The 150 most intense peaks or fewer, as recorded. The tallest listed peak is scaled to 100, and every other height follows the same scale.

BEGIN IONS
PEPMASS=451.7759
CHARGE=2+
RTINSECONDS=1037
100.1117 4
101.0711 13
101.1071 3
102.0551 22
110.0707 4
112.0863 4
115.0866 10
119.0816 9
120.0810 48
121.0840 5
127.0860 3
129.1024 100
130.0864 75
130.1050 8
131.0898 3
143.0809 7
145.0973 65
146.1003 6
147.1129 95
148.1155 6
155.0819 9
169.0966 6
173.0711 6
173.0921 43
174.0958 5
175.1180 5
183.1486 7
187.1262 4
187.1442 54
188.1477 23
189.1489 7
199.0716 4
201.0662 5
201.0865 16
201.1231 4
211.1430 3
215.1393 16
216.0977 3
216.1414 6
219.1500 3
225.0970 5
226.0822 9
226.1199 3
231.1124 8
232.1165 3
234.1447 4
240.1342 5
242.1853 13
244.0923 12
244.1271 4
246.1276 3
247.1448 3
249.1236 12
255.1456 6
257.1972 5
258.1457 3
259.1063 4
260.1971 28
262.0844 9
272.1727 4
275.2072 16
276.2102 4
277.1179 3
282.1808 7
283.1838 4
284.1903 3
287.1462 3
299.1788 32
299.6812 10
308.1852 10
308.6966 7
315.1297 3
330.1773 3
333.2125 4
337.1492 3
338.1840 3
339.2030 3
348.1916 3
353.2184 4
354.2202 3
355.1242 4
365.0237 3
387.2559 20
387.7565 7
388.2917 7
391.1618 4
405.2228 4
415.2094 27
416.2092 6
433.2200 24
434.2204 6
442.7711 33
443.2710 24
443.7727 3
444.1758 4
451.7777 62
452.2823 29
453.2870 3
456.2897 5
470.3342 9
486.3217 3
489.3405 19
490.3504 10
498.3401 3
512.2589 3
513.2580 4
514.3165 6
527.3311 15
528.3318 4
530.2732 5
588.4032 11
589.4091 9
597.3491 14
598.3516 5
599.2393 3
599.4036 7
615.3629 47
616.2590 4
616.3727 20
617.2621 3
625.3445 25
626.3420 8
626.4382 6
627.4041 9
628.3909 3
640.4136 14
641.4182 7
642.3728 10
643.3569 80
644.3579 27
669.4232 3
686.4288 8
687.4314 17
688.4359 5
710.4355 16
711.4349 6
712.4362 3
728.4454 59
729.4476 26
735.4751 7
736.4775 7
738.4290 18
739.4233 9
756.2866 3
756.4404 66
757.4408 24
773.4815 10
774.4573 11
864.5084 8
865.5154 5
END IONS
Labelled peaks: [(147.1129, "y1 +K"), (260.1971, "y2 +L"), (470.3342, "y4 +PI"), (626.4382, "y5 +R"), (387.2559, "y6++ +F"), (277.1179, "b2 +EF"), (433.2200, "b3 +R"), (530.2732, "b4 +P"), (643.3569, "b5 +I"), (756.4404, "b6 +L"), (129.1024, "y1-H2O"), (130.0864, "y1-NH3"), (242.1853, "y2-H2O"), (259.1063, "b2-H2O"), (415.2094, "b3-H2O"), (512.2589, "b4-H2O"), (625.3445, "b5-H2O"), (738.4290, "b6-H2O"), (102.0551, "a1"), (249.1236, "a2"), (405.2228, "a3"), (615.3629, "a5"), (728.4454, "a6"), (442.7711, "precursor-H2O++"), (451.7777, "precursor++"), (514.3165, "FRPI internal"), (101.1071, "Imm-K"), (112.0863, "Imm-R-NH3"), (120.0810, "Imm-F"), (121.0840, "Imm-F M+1"), (130.1050, "y1-H2O M+1"), (131.0898, "y1-NH3 M+1"), (148.1155, "y1 M+1"), (387.7565, "y6++ M+1"), (416.2092, "b3-H2O M+1"), (434.2204, "b3 M+1"), (443.2710, "precursor-H2O++ M+1"), (443.7727, "precursor-H2O++ M+2"), (452.2823, "precursor++ M+1"), (626.3420, "b5-H2O M+1"), (644.3579, "b5 M+1"), (729.4476, "a6 M+1"), (757.4408, "b6 M+1")]
What it could be:
1. EFRPILK (near certain, 99%)
PTMs: none; Precursor error: -1.4 ppm; Share of listed intensity explained: 55%; Cleavages seen: 6 of 6; Source protein: Filaggrin-2 (Flg2, Q2VIS4); Position in protein: 40-46; Protein's organism: Mus musculus

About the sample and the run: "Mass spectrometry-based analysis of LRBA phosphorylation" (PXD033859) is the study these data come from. The sample under study is from Mus musculus. Sample details: strain: HEK293T; extract: trypsin digest. The digesting enzyme was trypsin. The experiment used Orbitrap Fusion Lumos as its mass spectrometer.